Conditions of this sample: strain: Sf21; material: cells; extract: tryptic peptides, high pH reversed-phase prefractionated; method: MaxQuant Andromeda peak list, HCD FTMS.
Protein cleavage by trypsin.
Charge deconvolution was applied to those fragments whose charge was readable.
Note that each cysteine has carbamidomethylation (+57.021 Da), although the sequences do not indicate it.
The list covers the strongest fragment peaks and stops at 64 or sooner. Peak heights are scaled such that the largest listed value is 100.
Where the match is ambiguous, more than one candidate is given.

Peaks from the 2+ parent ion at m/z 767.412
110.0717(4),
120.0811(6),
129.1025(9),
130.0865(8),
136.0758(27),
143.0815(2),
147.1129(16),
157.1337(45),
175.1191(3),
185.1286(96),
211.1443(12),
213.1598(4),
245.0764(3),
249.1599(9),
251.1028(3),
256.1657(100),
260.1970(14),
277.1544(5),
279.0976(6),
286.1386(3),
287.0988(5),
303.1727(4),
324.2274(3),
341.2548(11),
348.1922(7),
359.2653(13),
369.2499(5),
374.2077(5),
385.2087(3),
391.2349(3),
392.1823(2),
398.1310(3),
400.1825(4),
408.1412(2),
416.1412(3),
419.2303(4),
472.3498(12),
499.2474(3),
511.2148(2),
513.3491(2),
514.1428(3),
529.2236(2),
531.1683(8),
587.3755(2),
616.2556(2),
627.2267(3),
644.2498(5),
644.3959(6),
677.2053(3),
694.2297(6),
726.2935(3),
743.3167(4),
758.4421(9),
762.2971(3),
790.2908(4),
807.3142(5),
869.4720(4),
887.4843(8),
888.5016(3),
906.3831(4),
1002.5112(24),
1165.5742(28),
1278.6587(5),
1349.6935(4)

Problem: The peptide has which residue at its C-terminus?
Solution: K, lysine.

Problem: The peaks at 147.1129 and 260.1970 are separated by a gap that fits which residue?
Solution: The interval measures 113.0841 and matches leucine or isoleucine (L/I), residue mass 113.0841.

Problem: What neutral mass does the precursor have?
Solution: 1532.809 Da, calculated as (m/z − 1.00728) × 2.

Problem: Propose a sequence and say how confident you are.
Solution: LAALYDENGDIVIK
P(correct): 0.99

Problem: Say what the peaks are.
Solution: 256.1657 b3 | 185.1286 b2 | 157.1337 a2 | 1165.5742 y10 | 136.0758 Y immonium | 1002.5112 y9 | 147.1129 y1 | 260.1970 y2 | 359.2653 y3 | 472.3498 y4 | 341.2548 y3-H2O | 129.1025 y1-H2O | 758.4421 y7 | 249.1599 int(LY-CO) | 887.4843 y8 | 130.0865 y1-NH3 | 348.1922 int(ALY) | 644.3959 y6 | 279.0976 int(YD) | 287.0988 int(NGD) | 277.1544 int(LY) | 369.2499 b4 | 1278.6587 y11 | 400.1825 int(NGDI) | 419.2303 int(AALY) | 1349.6935 y12 | 869.4720 y8-H2O | 213.1598 int(IV) | 385.2087 int(GDIV) | 286.1386 int(GDI) | 245.0764 int(DE) | 416.1412 int(DENG) | 251.1028 int(YD-CO) | 392.1823 int(LYD) | 408.1412 int(YDE) | 587.3755 y5 | 143.0815 int(AA)

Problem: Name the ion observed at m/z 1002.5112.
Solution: The peak at m/z 1002.5112 comes from y9, that is, the last 9 residues (DENGDIVIK), charge 1+.

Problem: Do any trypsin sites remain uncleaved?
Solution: No missed cleavages.

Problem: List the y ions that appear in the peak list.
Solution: y1, y2, y3, y4, y5, y6, y7, y8, y9, y10, y11 and y12.